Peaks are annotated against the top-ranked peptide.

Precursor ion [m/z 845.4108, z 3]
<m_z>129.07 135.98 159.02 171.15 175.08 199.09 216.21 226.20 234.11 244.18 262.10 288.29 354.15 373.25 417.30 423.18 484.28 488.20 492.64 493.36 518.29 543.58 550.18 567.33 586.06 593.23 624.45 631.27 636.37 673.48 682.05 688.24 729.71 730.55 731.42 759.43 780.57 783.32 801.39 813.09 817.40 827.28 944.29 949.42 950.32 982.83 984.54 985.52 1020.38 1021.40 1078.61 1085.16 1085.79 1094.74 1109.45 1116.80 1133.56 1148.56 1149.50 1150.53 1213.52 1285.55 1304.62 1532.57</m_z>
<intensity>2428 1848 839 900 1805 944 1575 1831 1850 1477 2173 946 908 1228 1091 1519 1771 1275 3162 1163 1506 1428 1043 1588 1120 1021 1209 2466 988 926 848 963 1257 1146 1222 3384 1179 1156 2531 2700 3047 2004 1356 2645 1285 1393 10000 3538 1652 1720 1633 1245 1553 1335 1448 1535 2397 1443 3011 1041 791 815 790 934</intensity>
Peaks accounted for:
* 175.08 = y(1) +R
* 288.29 = y(2) +L
* 417.30 = y(3) +E
* 518.29 = y(4) +T
* 631.27 = y(5) +I
* 759.43 = y(6) +Q
* 984.54 = y(8) +PQ
* 492.64 = y(8)++
* 543.58 = y(9)++ +T
* 1213.52 = y(10) +Q
* 262.10 = b(2) +NF
* 949.42 = b(7)
* 1020.38 = b(8) +A
* 1133.56 = b(9) +I
* 567.33 = b(9)++
* 244.18 = b(2)-H2O
* 1304.62 = b(11)-NH3
* 234.11 = a(2)
* 135.98 = Imm-Y
* 950.32 = b(7) M+1
* 985.52 = y(8) M+1
Interpretation: NFYEEHEAITSQTPQQITELR [very strong]
Calculated mass: 2533.2085 Da
Mass error: +0.8 ppm
Backbone bonds with an ion: 13 of 20
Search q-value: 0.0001
Order not fixed by the main ion series: N1-F2, Y3-E7, T10-S11, P14-Q15

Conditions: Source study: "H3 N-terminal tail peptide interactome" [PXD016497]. The sample was prepared from Xenopus laevis. Streptavidin beads carrying biotinylated H3.3 tail peptides incubated with interphase or mitotic egg extracts, washed, on-bead trypsin/LysC digestion, C18 StageTip desalting; RSLCnano nanoLC coupled to an Orbitrap Fusion Tribrid; Sequest HF search (Proteome Discoverer). Sample details: material: egg extract; extract: biotinylated H3.3 N-terminal tail peptide pull-down, streptavidin beads. Enzymatic digestion was performed using trypsin. Fragmentation type: HCD. Expect fragment mass errors of up to 0.5 m/z.